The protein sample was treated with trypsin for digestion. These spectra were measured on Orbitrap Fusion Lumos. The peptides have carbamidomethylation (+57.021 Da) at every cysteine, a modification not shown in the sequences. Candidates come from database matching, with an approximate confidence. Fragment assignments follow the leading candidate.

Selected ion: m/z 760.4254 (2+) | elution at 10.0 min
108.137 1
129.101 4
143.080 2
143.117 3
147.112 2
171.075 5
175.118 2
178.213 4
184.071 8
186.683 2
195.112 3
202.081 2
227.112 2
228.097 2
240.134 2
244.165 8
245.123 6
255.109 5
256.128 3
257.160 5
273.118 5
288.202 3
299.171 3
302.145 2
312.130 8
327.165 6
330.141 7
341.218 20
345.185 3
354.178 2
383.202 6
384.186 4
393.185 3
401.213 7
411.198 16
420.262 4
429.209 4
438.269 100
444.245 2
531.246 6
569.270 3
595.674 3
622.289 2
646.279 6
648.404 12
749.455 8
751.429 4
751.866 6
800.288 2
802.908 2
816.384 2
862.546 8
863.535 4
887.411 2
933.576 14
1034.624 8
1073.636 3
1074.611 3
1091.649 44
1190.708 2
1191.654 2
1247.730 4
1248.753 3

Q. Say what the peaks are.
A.
147.11: y1 +K
244.17: y2 +P
341.22: y3 +P
438.27: y4 +P
648.40: y6 +PL
749.46: y7 +T
862.55: y8 +L
933.58: y9 +A
1247.73: y13
202.08: b3 +GSG
273.12: b4 +A
129.10: y1-H2O
420.26: y4-H2O
184.07: b3-H2O
255.11: b4-H2O
569.27: b8-H2O
245.12: a4
143.08: int. AA
195.11: int. PP
299.17: int. VGAA

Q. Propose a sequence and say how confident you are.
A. {"GSGASVGAALTPLPPPK": 0.99}

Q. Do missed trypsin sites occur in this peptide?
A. Zero missed sites.